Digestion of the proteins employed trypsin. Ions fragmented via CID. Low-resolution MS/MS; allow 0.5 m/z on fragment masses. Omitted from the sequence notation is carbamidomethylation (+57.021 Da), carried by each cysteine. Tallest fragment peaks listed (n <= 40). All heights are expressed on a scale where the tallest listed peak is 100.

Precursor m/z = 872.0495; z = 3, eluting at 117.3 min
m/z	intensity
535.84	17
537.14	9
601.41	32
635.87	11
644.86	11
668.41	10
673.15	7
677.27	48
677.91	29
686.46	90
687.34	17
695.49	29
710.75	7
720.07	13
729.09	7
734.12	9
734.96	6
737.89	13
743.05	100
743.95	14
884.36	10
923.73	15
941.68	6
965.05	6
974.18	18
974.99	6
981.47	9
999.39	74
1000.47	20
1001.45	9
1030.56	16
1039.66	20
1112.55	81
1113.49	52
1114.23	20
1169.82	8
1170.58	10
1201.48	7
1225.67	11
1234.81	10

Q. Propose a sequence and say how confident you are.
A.
1. DAGIHHM(+15.99)YEMSTLIDDTMFNEK (85%)
2. DAGIHHMYEM(+15.99)STLIDDTMFNEK (15%)
Too few site-determining ions to place the modification firmly.

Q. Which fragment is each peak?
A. y4+ (537.14), y5+ (668.41), y7+ (884.36), y8+ (999.39), y9+ (1112.55), y10+ (1225.67), b8+ (941.68), b9++ (535.84), b10+ (1201.48), b10++ (601.41), b11++ (644.86), b12++ (695.49), b16++ (923.73), b17++ (974.18), b18++ (1039.66), b21++ (1234.81), y8-H2O+ (981.47), b11-H2O++ (635.87), b12-H2O++ (686.46), b17-H2O++ (965.05), b18-H2O++ (1030.56), y8+ 13C (1000.47), y9+ 13C (1113.49)

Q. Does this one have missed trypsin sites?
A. Missed cleavages: none.

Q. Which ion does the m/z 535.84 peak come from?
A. The ion at m/z 535.84 is b9++, corresponding to the first 9 residues (DAGIHHMYE), charge 2+.

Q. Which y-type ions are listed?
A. y4, y5, y7, y8, y9 and y10.

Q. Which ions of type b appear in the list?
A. b8, b9, b10, b11, b12, b16, b17, b18 and b21.